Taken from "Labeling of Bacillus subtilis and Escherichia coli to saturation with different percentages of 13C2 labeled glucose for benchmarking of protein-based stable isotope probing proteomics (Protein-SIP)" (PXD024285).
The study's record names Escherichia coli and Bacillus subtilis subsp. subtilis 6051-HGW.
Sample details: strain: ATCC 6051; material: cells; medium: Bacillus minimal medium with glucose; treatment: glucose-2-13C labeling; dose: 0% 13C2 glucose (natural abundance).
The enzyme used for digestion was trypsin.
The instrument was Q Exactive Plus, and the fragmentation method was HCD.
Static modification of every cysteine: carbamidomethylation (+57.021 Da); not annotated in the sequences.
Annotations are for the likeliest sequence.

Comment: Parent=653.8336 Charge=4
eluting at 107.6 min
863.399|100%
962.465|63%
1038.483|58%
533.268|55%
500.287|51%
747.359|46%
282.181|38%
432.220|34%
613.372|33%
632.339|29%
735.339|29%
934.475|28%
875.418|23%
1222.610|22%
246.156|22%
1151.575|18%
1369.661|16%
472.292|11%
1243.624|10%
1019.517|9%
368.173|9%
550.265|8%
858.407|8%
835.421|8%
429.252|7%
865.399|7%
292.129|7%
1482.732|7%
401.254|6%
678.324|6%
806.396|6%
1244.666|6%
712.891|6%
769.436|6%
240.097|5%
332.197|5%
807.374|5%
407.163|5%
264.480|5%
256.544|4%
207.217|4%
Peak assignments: {"863.399": "b8+", "962.465": "b9+", "1038.483": "y9+", "533.268": "y5+", "500.287": "int PALFA", "747.359": "y7+", "282.181": "int PAL", "432.220": "y4+", "613.372": "int PALFAI", "632.339": "y6+", "735.339": "b6+", "934.475": "a9+", "875.418": "y8+", "1222.610": "y11+", "246.156": "y2+", "1151.575": "y10+", "1369.661": "y12+", "1243.624": "b12+", "368.173": "b6++", "550.265": "b4+", "858.407": "y8-NH3+", "429.252": "int PALF", "292.129": "int YQ", "1482.732": "y13+", "678.324": "b5+", "332.197": "int ALF"}
Likeliest peptide: RTYEQGAGVPALFAIYQDVTGEAR (0.99)
Modifications: none; Formula: C116H178N32O37; Theoretical neutral mass: 2611.3031 Da; Intensity explained: 88%; Bond coverage: 16 of 23; Taxon: Bacillus subtilis